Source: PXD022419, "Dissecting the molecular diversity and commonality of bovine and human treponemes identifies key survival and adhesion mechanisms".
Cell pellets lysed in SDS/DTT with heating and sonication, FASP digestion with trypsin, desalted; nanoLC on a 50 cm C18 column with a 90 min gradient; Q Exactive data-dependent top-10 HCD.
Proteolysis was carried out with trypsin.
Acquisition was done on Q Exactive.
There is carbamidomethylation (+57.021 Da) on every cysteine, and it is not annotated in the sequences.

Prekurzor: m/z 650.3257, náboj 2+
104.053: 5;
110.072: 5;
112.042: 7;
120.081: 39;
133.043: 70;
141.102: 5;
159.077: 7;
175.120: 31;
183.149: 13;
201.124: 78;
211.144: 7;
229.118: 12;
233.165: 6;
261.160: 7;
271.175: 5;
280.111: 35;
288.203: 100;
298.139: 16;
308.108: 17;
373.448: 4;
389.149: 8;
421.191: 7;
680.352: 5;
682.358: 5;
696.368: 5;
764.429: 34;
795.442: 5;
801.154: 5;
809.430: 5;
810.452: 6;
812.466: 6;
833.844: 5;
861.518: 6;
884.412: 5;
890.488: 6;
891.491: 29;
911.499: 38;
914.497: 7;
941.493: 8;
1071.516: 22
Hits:
1. DLCFLFTDIR (secure)
PTMs: only the fixed ones
Calculated monoisotopic mass: 1298.6329 Da
Share of listed intensity explained: 71%
Cleavages seen: 5 of 9
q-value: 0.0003
Residues the ladder does not order: D1-L2, L5-D8
Ions assigned:
175.120 → y1 +R
288.203 → y2 +I
764.429 → y6
911.499 → y7 +F
229.118 → b2 +DL
389.149 → b3 +C
271.175 → y2-NH3
201.124 → a2
233.165 → FL-CO internal
261.160 → FL internal
280.111 → CF-CO internal
308.108 → CF internal
421.191 → LCF internal
120.081 → immonium F
133.043 → immonium C(cam)